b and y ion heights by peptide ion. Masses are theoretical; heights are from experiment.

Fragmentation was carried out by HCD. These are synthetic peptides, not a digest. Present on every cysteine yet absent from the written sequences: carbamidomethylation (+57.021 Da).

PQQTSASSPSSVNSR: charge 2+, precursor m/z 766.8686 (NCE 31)
175.119 11 (y1)
226.119 100 (b2)
262.151 4 (y2)
354.177 60 (b3)
376.194 12 (y3)
455.225 15 (b4)
475.262 5 (y4)
542.257 6 (b5)
562.294 8 (y5)
613.294 8 (b6)
649.326 7 (y6)
700.326 7 (b7)
718.342 5 (y14^2)
746.379 72 (y7)
787.358 3 (b8)
833.411 41 (y8)
884.411 2 (b9)
920.443 77 (y9)
991.480 48 (y10)
1078.512 70 (y11)
1179.560 79 (y12)
1307.619 87 (y13)
1435.677 5 (y14)

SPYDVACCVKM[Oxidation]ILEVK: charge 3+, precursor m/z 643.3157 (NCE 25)
147.113 6 (y1)
185.092 22 (b2)
246.181 18 (y2)
348.155 9 (b3)
463.182 14 (b4)
488.308 1 (y4)
562.251 8 (b5)
568.314 2 (y9^2)
633.288 2 (b6)
648.330 12 (y10^2)
664.278 1 (b11^2)
683.848 42 (y11^2)
720.820 3 (b12^2)
733.382 37 (y12^2)
748.427 2 (y6)
777.362 3 (b13^2)
790.896 62 (y13^2)
841.883 9 (b14^2)
872.428 100 (y14^2)
891.417 2 (b15^2)
920.954 3 (y15^2)
1052.418 2 (b9)

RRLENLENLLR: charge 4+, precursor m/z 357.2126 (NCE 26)
175.119 28 (y1)
201.147 3 (y3^2)
278.172 9 (b4^2)
288.203 61 (y2)
335.193 100 (b5^2)
391.735 80 (b6^2)
401.287 18 (y3)
456.257 56 (b7^2)
513.278 78 (b8^2)
515.330 39 (y4)
569.820 1 (b9^2)
644.373 1 (y5)
669.379 2 (b5)

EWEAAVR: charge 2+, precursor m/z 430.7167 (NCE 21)
175.119 27 (y1)
273.156 4 (y5^2)
274.187 38 (y2)
316.129 8 (b2)
345.224 62 (y3)
366.195 4 (y6^2)
416.262 100 (y4)
445.172 2 (b3)
545.304 96 (y5)
731.383 2 (y6)

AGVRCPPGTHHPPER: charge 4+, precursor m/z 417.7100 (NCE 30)
129.066 4 (b2)
175.119 14 (y1)
249.637 12 (y4^2)
272.637 6 (b5^2)
304.162 2 (y2)
318.167 11 (y5^2)
321.163 8 (b6^2)
343.174 2 (y9^3)
375.525 2 (y10^3)
384.235 9 (b4)
386.696 5 (y6^2)
401.214 12 (y3)
437.220 2 (y7^2)
465.731 14 (y8^2)
480.902 2 (y12^3)
498.267 100 (y4)
513.925 4 (y13^3)
514.257 35 (y9^2)
532.932 14 (y14^3)
544.266 36 (b5)
562.783 6 (y10^2)
635.326 21 (y5)
772.385 2 (y6)
896.441 2 (b9)
930.454 2 (y8)
1033.500 2 (b10)

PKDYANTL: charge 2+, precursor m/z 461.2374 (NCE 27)
132.102 90 (y1)
226.155 30 (b2)
233.150 100 (y2)
341.182 22 (b3)
345.166 6 (b6^2)
395.690 35 (b7^2)
504.245 28 (b4)
575.282 45 (b5)
689.325 78 (b6)
790.373 77 (b7)
824.415 13 (y7)

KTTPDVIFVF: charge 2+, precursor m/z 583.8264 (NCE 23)
166.086 76 (y1)
265.155 45 (y2)
331.198 7 (b3)
378.219 13 (b7^2)
412.223 11 (y3)
451.753 79 (b8^2)
501.287 55 (b9^2)
525.307 4 (y4)
642.346 13 (b6)
755.430 55 (b7)
836.455 3 (y7)
902.498 100 (b8)
1001.567 60 (b9)

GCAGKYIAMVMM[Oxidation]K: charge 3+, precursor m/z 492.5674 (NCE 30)
147.113 20 (y1)
218.059 61 (b2)
289.096 17 (b3)
294.148 50 (y2)
328.152 14 (y5^2)
425.189 76 (y3)
474.213 19 (b5)
524.257 100 (y4)
565.792 14 (y9^2)
594.303 14 (y10^2)
629.821 50 (y11^2)
637.276 70 (b6)
655.298 66 (y5)
726.335 96 (y6)
750.360 33 (b7)
821.397 40 (b8)
839.419 27 (y7)
952.438 7 (b9)
1002.482 33 (y8)

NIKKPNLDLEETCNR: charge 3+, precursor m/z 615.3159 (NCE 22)
175.119 5 (y1)
228.134 38 (b2)
275.624 4 (y4^2)
289.162 5 (y2)
340.145 4 (y5^2)
404.666 5 (y6^2)
404.756 7 (b7^2)
449.193 16 (y3)
461.208 12 (y7^2)
462.269 70 (b8^2)
484.324 4 (b4)
518.811 28 (b9^2)
550.240 49 (y4)
581.377 9 (b5)
583.332 43 (b10^2)
647.854 33 (b11^2)
679.283 72 (y5)
680.812 12 (y11^2)
695.420 2 (b6)
698.378 10 (b12^2)
744.859 20 (y12^2)
778.393 2 (b13^2)
808.325 63 (y6)
808.504 2 (b7)
808.907 100 (y13^2)
835.414 4 (b14^2)
865.449 4 (y14^2)
921.409 33 (y7)
923.531 4 (b8)
1036.436 15 (y8)
1360.616 2 (y11)

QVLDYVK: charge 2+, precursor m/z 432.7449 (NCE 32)
147.113 92 (y1)
228.134 6 (b2)
246.181 49 (y2)
319.181 12 (y5^2)
409.245 63 (y3)
524.271 96 (y4)
637.356 100 (y5)
736.424 9 (y6)

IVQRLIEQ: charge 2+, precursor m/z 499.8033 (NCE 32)
147.076 36 (y1)
213.160 16 (b2)
249.163 3 (b4^2)
276.119 6 (y2)
305.705 3 (b5^2)
389.203 1 (y3)
443.261 1 (y7^2)
497.319 18 (b4)
610.404 31 (b5)
658.388 16 (y5)
723.488 36 (b6)
786.447 100 (y6)
852.530 39 (b7)
885.515 39 (y7)